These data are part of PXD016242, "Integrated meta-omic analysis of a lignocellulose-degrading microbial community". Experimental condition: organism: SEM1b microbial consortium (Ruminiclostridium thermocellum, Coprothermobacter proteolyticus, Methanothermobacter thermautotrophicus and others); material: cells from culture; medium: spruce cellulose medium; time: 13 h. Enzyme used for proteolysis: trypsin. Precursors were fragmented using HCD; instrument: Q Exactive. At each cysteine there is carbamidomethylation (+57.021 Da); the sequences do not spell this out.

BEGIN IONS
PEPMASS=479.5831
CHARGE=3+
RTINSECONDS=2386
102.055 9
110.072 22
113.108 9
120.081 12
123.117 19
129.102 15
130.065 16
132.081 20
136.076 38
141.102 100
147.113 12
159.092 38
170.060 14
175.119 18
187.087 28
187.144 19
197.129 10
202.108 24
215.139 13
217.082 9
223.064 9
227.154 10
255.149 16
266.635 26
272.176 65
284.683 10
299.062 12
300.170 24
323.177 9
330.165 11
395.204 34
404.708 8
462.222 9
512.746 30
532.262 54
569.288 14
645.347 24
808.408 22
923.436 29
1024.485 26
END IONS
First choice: LWLTDYLHGYR (very high, 99%)
PTMs: none
Formula: C69H97N17O17
Calculated mass: 1435.7248 Da
Explained intensity: 62%
Cleavages seen: 8 of 10
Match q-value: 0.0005
Order taken from the database: L1-W2, G9-Y10
Identified fragments:
110.072 immonium H
136.076 immonium Y
159.092 immonium W
175.119 y(1)
187.144 int LT-CO
197.129 int LT-H2O
215.139 int LT
217.082 int TD
266.635 y(4)(2+)
272.176 a(2)
300.170 b(2)
323.177 y(5)(2+)
330.165 int LTD
395.204 y(3)
404.708 y(6)(2+)
462.222 y(7)(2+)
512.746 y(8)(2+)
532.262 y(4)
569.288 y(9)(2+)
645.347 y(5)
808.408 y(6)
923.436 y(7)
1024.485 y(8)